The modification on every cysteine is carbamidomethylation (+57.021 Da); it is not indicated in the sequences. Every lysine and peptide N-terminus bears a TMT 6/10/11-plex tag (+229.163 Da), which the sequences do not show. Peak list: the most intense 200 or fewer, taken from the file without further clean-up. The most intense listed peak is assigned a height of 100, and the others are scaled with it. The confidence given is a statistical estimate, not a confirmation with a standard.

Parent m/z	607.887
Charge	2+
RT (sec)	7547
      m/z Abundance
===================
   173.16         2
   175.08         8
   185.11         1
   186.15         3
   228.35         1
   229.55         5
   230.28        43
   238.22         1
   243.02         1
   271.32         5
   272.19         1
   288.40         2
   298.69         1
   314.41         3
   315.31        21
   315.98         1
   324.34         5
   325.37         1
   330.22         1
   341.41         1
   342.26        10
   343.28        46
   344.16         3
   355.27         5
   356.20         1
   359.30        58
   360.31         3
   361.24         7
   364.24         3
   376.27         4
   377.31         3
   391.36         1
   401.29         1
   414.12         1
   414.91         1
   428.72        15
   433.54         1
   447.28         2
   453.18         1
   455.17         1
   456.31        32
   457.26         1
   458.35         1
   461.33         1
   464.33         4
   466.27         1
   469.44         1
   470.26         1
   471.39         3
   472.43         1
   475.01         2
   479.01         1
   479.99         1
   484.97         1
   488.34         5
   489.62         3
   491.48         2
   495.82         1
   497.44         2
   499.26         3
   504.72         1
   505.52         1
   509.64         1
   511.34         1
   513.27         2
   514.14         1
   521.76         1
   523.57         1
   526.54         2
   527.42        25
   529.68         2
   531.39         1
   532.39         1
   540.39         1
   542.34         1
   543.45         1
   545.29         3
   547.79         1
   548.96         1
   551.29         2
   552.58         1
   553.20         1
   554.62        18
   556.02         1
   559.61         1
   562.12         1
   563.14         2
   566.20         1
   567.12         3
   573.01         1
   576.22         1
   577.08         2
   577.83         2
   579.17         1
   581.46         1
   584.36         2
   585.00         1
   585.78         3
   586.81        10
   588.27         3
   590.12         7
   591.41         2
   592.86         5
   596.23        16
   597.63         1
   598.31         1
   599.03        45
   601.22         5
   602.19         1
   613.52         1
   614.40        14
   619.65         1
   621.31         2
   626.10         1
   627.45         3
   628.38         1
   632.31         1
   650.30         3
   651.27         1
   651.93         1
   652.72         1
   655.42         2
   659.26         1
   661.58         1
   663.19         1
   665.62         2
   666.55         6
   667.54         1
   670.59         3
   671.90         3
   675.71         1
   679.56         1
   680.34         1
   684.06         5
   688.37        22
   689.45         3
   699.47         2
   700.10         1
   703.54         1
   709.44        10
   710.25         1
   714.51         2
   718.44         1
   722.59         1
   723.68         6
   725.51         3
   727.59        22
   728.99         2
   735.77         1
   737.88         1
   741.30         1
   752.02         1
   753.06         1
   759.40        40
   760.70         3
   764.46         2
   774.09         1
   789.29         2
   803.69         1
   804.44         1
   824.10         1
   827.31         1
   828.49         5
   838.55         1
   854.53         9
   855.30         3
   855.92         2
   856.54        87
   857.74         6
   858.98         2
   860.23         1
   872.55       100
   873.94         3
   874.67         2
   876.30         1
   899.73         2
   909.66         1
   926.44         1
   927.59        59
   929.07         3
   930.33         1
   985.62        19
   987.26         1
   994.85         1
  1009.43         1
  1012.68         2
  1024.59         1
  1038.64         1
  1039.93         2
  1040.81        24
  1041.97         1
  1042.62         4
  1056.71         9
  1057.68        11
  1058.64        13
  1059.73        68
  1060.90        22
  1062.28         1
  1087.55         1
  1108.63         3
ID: ILASLEALR (prob. 99%)
Modified residues: only the fixed ones
Monoisotopic mass: 1213.7597 Da
Explained intensity: 55%
Bond coverage: 8 of 8
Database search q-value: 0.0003
From protein: Glycosyl group 1 family protein (PAPYR_8754, A0ABQ8UA14)
Organism: Paratrimastix pyriformis
Observed mass: 1213.759 Da
Identified fragments: 175.08 (y1) | 315.31 (a1) | 342.26 (y3-NH3) | 343.28 (b1) | 359.30 (y3) | 360.31 (y3 M+1) | 456.31 (b2) | 457.26 (b2 M+1) | 488.34 (y4) | 527.42 (b3) | 584.36 (y5-NH3) | 599.03 (precursor-H2O++) | 614.40 (b4) | 688.37 (y6) | 689.45 (y6 M+1) | 699.47 (a5) | 709.44 (b5-H2O) | 710.25 (b5-H2O M+1) | 727.59 (b5) | 759.40 (y7) | 854.53 (y8-H2O) | 856.54 (b6) | 857.74 (b6 M+1) | 872.55 (y8) | 927.59 (b7) | 1012.68 (a8) | 1040.81 (b8) | 1041.97 (b8 M+1)

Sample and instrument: In terms of species, the sample is from Paratrimastix pyriformis. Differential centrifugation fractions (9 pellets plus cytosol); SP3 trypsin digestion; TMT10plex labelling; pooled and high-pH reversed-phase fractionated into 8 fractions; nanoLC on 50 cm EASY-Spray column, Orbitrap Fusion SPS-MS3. The sample: material: cells; tmt channels: differential centrifugation subcellular fractions (LOPIT). The protease used was trypsin. Acquired on Orbitrap Fusion with CID. Fragment masses are of low resolution, good to about 0.5 m/z.